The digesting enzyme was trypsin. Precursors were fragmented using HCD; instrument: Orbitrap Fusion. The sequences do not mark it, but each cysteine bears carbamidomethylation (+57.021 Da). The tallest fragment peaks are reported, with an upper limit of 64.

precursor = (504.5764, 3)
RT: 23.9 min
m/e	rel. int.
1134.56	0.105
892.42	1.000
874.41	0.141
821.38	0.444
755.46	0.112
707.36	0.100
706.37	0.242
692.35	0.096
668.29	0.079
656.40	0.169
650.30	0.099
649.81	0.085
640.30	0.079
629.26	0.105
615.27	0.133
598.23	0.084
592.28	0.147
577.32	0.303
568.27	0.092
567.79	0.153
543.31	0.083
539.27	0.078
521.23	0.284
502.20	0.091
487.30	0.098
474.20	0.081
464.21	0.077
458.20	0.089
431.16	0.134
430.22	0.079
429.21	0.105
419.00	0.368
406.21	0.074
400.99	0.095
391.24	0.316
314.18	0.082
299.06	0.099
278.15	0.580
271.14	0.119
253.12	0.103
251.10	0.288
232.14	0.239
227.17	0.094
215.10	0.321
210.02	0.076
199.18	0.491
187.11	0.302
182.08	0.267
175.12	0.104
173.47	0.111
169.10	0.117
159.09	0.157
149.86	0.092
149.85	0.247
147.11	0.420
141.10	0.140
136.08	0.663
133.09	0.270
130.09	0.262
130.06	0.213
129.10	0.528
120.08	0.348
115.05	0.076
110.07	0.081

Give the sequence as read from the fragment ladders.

With m/z 504.5764 and charge 3+, the precursor has a neutral mass of 1510.707 Da.

y series, read from the C-terminus, beginning at water plus a proton (19.018):
y1 147.11: +128.09 = K
y2 278.15: +131.04 = M
y3 391.24: +113.09 = L/I
y4 577.32: +186.08 = W
y5 706.37: +129.05 = E
y6 821.38: +115.01 = D
y7 892.42: +71.04 = A
y ion 1134.56: +242.14 = maybe E + L/I, or K + N; order not shown
MH+ minus the last y ion: 377.15 = a stretch that the mass alone does not identify

Combined: (377.15 Da)(242.14 Da)ADEWLMK. These steps give only the mass of each gap. L = Leu or Ile.

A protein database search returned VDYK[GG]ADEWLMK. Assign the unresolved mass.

377.15: VDY, 377.159 by calculation
242.14: K[GG], 242.138 by calculation
Peptide mass: 1510.713 Da (calculated).

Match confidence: firm, 99%
Identified fragments: 892.42 [y7]; 136.08 [imm(Y)]; 278.15 [y2]; 129.10 [y1-H2O]; 821.38 [y6]; 147.11 [y1]; 215.10 [b2]; 391.24 [y3]; 577.32 [y4]; 187.11 [a2]; 130.09 [y1-NH3]; 706.37 [y5]; 159.09 [imm(W)]; 567.79 [y8^2+]; 592.28 [int. DYK[GG]A]; 874.41 [y7-H2O]; 431.16 [int. DEW]; 1134.56 [y8]; 429.21 [int. K[GG]AD]; 502.20 [int. ADEW]; 314.18 [int. K[GG]A]; 640.30 [y9-H2O^2+]; 406.21 [int. YK[GG]]